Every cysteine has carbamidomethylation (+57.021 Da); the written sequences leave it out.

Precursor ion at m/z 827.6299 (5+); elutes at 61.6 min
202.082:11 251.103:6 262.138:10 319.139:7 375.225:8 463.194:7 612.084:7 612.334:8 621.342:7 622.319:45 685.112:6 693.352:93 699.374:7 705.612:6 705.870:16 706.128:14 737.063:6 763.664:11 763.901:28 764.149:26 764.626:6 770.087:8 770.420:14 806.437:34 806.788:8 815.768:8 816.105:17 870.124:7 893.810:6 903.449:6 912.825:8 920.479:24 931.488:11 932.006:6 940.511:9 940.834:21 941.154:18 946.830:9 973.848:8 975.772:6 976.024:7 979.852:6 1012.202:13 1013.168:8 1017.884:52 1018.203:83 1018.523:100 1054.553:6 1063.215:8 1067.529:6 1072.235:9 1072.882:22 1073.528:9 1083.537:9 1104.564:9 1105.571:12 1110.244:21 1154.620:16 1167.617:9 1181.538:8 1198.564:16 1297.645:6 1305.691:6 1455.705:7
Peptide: SNNFQKPKPAKGKVEAHFSLVHYAGTVDYNIAGW[Trp->Kynurenin]LDK
Estimated confidence: 85%
Not ruled out: none
PTMs: oxidation to kynurenine on W34 | Monoisotopic mass: 4133.1123 Da | Matched intensity: 49% | Bond coverage: 19 of 36 | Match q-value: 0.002 | Taxon: Mus musculus | Precursor neutral mass: 4133.113 Da
Assigned peaks: 262.14 is y2, 375.23 is y3, 622.32 is y5, 693.35 is y6, 806.44 is y7, 920.48 is y8, 1083.54 is y9, 1198.56 is y10, 1297.65 is y11, 1455.71 is y13, 202.08 is b2, 463.19 is b4, 931.49 is b17^2, 621.34 is b17^3, 699.37 is b19^3, 737.06 is b20^3, 1154.62 is b21^2, 770.09 is b21^3, 815.77 is b22^3, 870.12 is b23^3, 893.81 is b24^3, 912.83 is b25^3, 1017.88 is b28^3, 1072.24 is b29^3, 1110.24 is b30^3, 903.45 is y8-17, 1181.54 is y10-17, 612.33 is b11-17^2, 319.14 is int. AGW[Trp->Kynurenin], 770.42 is b21^3 iso1, 816.11 is b22^3 iso1

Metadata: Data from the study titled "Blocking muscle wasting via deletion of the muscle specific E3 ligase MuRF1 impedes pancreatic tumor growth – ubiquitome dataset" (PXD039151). Sample: Mus musculus. Sample details: material: tibialis anterior muscle (pooled); extract: diGly (K-ε-GG) ubiquitin remnant peptide enrichment. The protein sample was treated with trypsin for digestion. Mass spectrometer Orbitrap Fusion Lumos, fragmentation HCD.